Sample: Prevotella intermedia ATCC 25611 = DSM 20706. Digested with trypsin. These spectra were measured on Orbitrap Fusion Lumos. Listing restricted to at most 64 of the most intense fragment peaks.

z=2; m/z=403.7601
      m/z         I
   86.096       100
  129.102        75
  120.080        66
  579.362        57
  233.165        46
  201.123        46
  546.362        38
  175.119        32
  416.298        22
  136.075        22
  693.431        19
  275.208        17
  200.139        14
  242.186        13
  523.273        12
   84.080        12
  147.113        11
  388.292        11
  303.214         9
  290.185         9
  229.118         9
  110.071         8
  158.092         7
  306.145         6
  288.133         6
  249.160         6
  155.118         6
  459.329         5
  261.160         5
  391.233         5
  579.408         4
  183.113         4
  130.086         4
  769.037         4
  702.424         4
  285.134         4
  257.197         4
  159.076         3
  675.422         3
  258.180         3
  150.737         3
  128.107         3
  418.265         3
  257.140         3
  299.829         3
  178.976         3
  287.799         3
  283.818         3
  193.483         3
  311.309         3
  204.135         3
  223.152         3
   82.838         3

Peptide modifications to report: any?
None to report.

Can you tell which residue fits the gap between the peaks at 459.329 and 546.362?
A gap of 87.033 fits serine (S), residue mass 87.032.

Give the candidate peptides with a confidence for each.
LFSALKK (99%)

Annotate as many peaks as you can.
147.113: y1+, 275.208: y2+, 388.292: y3+, 459.329: y4+, 546.362: y5+, 693.431: y6+, 261.160: b2+, 129.102: y1-H2O+, 130.086: y1-NH3+, 257.197: y2-H2O+, 258.180: y2-NH3+, 675.422: y6-H2O+, 233.165: a2+, 159.076: internal-SA, 242.186: internal-LK, 288.133: internal-FSA-H2O, 306.145: internal-FSA, 84.080: immonium K-NH3, 86.096: immonium L/I, 120.080: immonium F

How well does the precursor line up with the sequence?
Error -0.7 ppm vs. calculated m/z 403.7604.

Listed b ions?
b2.

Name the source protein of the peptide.
PD-(D/E)XK endonuclease-like domain-containing protein (PI172_1052, A0AAD1F730), residues 226 to 232 (not unique: other genes encoding it, 13).

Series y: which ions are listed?
y1, y2, y3, y4, y5 and y6.